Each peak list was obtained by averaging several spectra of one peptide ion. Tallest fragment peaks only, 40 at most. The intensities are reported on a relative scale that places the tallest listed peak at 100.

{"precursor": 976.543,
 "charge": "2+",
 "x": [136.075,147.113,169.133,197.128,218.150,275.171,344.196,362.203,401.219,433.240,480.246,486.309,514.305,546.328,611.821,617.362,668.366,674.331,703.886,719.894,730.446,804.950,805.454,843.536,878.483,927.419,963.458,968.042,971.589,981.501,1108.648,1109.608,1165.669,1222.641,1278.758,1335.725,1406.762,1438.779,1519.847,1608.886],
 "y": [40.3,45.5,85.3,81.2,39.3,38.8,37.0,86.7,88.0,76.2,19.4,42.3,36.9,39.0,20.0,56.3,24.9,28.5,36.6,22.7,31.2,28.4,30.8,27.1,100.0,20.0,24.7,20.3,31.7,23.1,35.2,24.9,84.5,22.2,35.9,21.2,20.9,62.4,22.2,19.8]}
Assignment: PVFGIC(+57.02)LGHQLLALASGAK, almost certain
Chemical formula: C89H146N24O23S
Labelled peaks: 147.113 = y1; 218.150 = y2; 275.171 = y3; 362.203 = y4; 433.240 = y5; 546.328 = y6; 617.362 = y7; 730.446 = y8; 843.536 = y9; 971.589 = y10; 1108.648 = y11; 1165.669 = y12; 1278.758 = y13; 1438.779 = y14; 719.894 = y14^2; 1608.886 = y16; 804.950 = y16^2; 878.483 = y17^2; 197.128 = b2; 344.196 = b3; 401.219 = b4; 514.305 = b5; 674.331 = b6; 981.501 = b9; 1222.641 = b11; 611.821 = b11^2; 1335.725 = b12; 668.366 = b12^2; 1406.762 = b13; 703.886 = b13^2; 1519.847 = b14; 169.133 = a2; 486.309 = a5; 805.454 = y16^2 isotope

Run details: The sample was prepared from Escherichia coli. Fragmentation: HCD.